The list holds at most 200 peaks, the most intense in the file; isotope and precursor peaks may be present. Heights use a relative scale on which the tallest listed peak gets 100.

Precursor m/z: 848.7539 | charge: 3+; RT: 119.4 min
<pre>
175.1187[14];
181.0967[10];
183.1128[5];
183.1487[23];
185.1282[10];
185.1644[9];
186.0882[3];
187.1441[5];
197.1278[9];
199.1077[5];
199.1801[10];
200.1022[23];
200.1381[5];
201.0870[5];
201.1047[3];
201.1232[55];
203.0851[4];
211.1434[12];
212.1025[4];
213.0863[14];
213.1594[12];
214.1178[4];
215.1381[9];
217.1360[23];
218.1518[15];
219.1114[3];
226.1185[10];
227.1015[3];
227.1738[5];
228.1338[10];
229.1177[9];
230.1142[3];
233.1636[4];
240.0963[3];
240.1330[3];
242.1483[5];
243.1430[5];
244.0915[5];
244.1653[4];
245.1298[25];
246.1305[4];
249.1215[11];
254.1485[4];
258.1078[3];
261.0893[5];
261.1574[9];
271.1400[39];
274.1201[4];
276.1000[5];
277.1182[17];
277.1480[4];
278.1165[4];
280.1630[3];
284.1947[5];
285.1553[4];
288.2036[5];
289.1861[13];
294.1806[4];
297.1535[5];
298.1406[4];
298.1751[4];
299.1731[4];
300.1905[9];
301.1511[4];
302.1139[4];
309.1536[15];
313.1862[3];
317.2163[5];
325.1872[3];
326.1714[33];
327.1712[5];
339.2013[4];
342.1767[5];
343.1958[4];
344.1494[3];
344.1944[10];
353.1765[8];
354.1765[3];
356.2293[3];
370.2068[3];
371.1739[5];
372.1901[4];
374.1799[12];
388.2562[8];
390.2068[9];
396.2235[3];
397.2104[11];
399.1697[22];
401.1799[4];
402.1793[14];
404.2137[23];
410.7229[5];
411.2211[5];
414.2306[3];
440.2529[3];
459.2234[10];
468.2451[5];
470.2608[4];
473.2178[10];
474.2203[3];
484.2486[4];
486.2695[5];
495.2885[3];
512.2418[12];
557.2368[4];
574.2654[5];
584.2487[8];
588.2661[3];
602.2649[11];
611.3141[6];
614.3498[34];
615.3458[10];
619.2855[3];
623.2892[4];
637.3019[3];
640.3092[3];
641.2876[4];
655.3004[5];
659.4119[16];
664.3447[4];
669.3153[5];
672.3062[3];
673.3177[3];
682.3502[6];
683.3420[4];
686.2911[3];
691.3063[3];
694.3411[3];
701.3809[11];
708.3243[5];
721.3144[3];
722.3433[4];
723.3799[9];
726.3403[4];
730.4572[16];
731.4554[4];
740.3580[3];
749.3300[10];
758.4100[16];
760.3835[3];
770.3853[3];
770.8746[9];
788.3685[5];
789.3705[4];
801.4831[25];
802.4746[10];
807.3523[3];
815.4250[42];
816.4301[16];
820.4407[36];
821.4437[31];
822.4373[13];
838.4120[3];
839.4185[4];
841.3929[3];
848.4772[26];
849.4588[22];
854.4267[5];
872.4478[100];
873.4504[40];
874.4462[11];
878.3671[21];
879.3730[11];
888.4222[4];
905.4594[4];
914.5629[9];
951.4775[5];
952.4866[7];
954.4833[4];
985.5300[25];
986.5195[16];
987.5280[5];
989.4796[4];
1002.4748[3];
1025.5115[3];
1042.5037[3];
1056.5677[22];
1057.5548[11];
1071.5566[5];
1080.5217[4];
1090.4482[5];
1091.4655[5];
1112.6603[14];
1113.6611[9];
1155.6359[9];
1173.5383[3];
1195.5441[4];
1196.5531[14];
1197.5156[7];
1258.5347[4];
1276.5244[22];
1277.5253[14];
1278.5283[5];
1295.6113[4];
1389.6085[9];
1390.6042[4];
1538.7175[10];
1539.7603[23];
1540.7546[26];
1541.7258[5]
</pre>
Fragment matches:
mz,ion
218.1518,y2+
289.1861,y3+
404.2137,y4+
614.3498,y6+
701.3809,y7+
758.4100,y8+
815.4250,y9+
872.4478,y10+
985.5300,y11+
1056.5677,y12+
1155.6359,y13+
200.1022,b3+
271.1400,b4+
402.1793,b5+
473.2178,b6+
602.2649,b7+
749.3300,b8+
878.3671,b9+
1090.4482,b11+
1276.5244,b12+
1389.6085,b13+
200.1381,y2-H2O+
201.1232,y2-NH3+
854.4267,y10-H2O+
584.2487,b7-H2O+
1541.7258,b15-H2O+
243.1430,a4+
574.2654,a7+
183.1487,int(PI-CO)
185.1282,int(AI)
185.1644,int(IV-CO)
199.1077,int(EP-CO)
201.0870,int(AE)
203.0851,int(AM)
211.1434,int(PI)
213.0863,int(PD)
213.1594,int(IV)
214.1178,int(AAA)
227.1015,int(EP)
228.1338,int(IGG)
229.1177,int(ID)
242.1483,int(AIG)
249.1215,int(EF-CO)
258.1078,int(DAA)
274.1201,int(AAM)
277.1182,int(EF)
280.1630,int(SPI-H2O)
284.1947,int(IVA)
285.1553,int(IGGG)
298.1751,int(SPI)
299.1731,int(AIGG)
302.1139,int(DW)
326.1714,int(PID)
397.2104,int(PIDA)
468.2451,int(PIDAA)
611.3141,int(PDWIV)
201.1047,b3+ isotope
474.2203,b6+ isotope
816.4301,y9+ isotope
873.4504,y10+ isotope
874.4462,y10+ 2nd isotope
879.3730,b9+ isotope
1277.5253,b12+ isotope
1278.5283,b12+ 2nd isotope
1390.6042,b13+ isotope
Top candidate: GAAAMAEFEPDWIVAIGGGSPIDAAK (secure)
Mass error: +1.3 ppm
Explained intensity: 48%
Neutral mass: 2543.240 Da

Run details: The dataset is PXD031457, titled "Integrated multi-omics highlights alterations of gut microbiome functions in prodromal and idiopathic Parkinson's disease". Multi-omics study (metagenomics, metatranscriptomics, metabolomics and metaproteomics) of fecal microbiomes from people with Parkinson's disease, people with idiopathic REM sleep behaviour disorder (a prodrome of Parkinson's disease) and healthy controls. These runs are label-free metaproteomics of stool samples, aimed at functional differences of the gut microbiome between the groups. Recorded for this sample: organism: human gut metagenome; material: feces. Digestion protease: trypsin. Instrument used: Q Exactive HF.